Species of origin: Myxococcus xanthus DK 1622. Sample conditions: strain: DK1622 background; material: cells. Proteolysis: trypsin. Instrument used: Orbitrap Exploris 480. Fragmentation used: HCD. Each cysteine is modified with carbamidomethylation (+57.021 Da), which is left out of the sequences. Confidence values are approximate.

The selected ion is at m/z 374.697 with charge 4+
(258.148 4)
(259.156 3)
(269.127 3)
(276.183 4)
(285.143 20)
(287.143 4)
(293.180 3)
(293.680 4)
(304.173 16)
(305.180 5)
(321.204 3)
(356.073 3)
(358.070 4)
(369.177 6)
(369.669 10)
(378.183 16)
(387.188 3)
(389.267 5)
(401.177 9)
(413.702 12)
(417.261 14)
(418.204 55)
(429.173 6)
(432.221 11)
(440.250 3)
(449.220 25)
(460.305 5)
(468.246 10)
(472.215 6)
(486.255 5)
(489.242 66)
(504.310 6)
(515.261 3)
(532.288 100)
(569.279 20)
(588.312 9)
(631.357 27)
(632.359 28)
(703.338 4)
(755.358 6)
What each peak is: y3 (432.221) | y4 (569.279) | y4(2+) (285.143) | y5 (755.358) | y5(2+) (378.183) | y6(2+) (413.702) | y7(2+) (449.220) | b2 (258.148) | b3 (387.188) | b4 (486.255) | y5-NH3(2+) (369.669) | b3-H2O (369.177) | b4-H2O (468.246)
Sequences that fit:
* EKEVLAAWHQER, secure, 99%
Mods: none
Elemental formula: C66H102N20O20
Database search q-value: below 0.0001
Protein's organism: Myxococcus xanthus
Stretches of unproven order: E1-K2, Q10-R12
Probable co-eluting peptide: RFIDVANER (3+, m/z 373.87): b3 (417.261) | y3 (418.204) | y4 (489.242) | b4 (532.288) | y5 (588.312) | b5 (631.357) | y6 (703.338)